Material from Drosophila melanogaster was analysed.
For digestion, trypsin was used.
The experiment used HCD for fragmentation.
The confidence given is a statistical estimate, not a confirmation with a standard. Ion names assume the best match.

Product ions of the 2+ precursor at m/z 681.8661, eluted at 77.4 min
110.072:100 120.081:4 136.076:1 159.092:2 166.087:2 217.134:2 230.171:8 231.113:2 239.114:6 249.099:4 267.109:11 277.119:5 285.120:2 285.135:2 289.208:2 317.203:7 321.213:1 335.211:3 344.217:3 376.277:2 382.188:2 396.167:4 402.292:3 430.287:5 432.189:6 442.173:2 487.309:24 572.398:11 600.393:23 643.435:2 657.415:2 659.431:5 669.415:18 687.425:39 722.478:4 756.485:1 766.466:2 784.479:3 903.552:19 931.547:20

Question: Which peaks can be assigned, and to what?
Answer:
110.07 imm. H
120.08 imm. F
166.09 y1
230.17 whole tag
239.11 int HE-CO
249.10 int HE-H2O
267.11 int HE
277.12 y2-H2O
285.14 int FH
289.21 a1
317.20 b1
382.19 int PFH
402.29 a2
430.29 b2
432.19 y3
487.31 b3
572.40 a4
600.39 b4
659.43 a5
669.42 b5-H2O
687.43 b5
756.49 a6
766.47 b6-H2O
784.48 b6
903.55 a7
931.55 b7

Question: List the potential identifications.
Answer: (tmt)-SLGISPFHEF
Estimated probability: 99%

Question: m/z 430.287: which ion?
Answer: Identity of m/z 430.287: b2 - the first 2 residues (SL), charge 1+.

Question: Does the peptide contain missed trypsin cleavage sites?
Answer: Missed cleavages: none.

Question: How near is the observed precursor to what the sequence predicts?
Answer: Computed m/z 681.8664, giving -0.4 ppm error.